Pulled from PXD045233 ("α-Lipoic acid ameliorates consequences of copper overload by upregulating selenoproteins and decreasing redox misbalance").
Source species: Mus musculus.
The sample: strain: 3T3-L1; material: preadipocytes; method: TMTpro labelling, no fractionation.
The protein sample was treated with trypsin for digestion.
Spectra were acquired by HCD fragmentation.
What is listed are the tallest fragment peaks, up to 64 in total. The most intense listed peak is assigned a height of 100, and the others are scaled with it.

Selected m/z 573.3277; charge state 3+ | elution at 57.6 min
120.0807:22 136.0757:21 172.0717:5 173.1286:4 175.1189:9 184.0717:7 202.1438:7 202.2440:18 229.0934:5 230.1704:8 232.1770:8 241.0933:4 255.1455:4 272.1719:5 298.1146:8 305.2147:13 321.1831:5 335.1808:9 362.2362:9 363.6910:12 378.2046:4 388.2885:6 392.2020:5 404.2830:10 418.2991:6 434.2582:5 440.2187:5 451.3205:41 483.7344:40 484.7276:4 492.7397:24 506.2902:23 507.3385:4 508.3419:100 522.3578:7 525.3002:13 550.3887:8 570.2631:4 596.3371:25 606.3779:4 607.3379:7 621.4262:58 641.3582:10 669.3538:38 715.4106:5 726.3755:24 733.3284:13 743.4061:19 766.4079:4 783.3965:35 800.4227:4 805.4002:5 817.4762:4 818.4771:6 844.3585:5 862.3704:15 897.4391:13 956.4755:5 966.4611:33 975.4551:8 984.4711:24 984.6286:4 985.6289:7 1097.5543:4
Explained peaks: 136.0757 (immonium Y) | 172.0717 (int GN) | 229.0934 (int GGN) | 305.2147 (tag ion) | 362.2362 (b1) | 451.3205 (y1) | 506.2902 (b3) | 508.3419 (y2) | 621.4262 (y3) | 641.3582 (a4) | 669.3538 (b4) | 726.3755 (b5) | 783.3965 (b6) | 897.4391 (b7) | 956.4755 (a8) | 966.4611 (b8-18) | 984.4711 (b8) | 1097.5543 (b9)
Proposed peptide: [TMTpro]-GSGYGGNSLLGK[TMTpro]
Match confidence: secure
Modifications: a TMTpro tag on the N-terminus and a TMTpro tag on K12
Calculated monoisotopic mass: 1716.9656 Da
Intensity explained: 53%
Bond coverage: 10 of 11
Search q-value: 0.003
Measured neutral mass: 1716.961 Da
Specificity: one end was not made by the enzyme